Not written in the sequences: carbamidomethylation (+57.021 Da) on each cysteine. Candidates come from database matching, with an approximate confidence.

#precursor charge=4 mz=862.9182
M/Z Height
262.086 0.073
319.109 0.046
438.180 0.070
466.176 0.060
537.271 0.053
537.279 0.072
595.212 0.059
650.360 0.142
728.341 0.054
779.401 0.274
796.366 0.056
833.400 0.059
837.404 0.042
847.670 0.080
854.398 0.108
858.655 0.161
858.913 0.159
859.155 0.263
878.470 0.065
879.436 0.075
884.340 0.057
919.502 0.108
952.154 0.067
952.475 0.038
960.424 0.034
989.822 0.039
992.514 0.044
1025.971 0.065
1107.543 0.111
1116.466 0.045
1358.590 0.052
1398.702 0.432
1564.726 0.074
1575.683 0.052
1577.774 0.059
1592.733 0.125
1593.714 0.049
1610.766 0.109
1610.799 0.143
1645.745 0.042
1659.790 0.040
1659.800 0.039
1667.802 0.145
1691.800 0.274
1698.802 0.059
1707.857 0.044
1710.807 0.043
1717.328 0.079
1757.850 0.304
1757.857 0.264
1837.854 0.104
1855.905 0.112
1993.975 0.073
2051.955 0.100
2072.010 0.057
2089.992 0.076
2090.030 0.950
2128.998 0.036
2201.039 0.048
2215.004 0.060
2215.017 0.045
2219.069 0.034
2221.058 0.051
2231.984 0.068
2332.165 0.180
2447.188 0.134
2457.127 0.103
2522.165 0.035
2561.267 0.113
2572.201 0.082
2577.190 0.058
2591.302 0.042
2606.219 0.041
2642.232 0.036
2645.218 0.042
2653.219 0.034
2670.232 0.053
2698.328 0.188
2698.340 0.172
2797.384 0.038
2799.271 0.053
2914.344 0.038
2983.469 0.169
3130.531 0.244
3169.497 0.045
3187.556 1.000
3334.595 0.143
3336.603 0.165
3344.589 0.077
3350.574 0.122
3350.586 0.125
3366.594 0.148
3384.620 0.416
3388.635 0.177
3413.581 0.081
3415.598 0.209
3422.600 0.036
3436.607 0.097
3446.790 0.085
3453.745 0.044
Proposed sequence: NM[Oxidation]GFEGVHLDIEPHVFPDYKDNVELYAQR - 99%
Modified residues: oxidation on M2
Chemical formula: C155H226N40O48S
Precursor mass error: +7.0 ppm
Backbone bonds with an ion: 21 of 28
Observed mass: 3447.644 Da
Stretches of unproven order: L9-D10, I11-E12, P17-D18, Y19-K20, Y26-R29
Assignments: b2 = 262.09, b3 = 319.11, a4 = 438.18, b4 = 466.18, y4 = 537.28, b5 = 595.21, y5 = 650.36, b13^2+ = 728.34, y6 = 779.40, b15-18^2+ = 837.40, prec-17^4+ = 858.66, prec-17^4+ isotope = 858.91, y7 = 878.47, y14^2+ = 879.44, y24^3+ = 952.15, y8 = 992.51, b18^2+ = 1025.97, y9 = 1107.54, b10 = 1116.47, b12 = 1358.59, y11 = 1398.70, b27-18^2+ = 1564.73, b14-17 = 1575.68, b14 = 1592.73, y13 = 1610.77, y28^2+ = 1667.80, b15 = 1691.80, y14 = 1757.85, y16 = 1993.98, b21 = 2457.13, y21 = 2561.27, b23-64 = 2606.22, a23 = 2642.23, b23-17 = 2653.22, b23 = 2670.23, y22 = 2698.33, y23 = 2797.38, b24 = 2799.27, y25 = 2983.47, y26 = 3130.53, y27-18 = 3169.50, y27 = 3187.56, y28 = 3334.60

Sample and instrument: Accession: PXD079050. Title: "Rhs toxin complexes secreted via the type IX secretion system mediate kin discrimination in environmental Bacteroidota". organism=Chryseobacterium nematophagum. Sample conditions: material: culture supernatant (secreted proteins); genotype: wild type; time: overnight culture; extract: TCA precipitation. The enzyme used for digestion was trypsin. The spectra were recorded on timsTOF HT.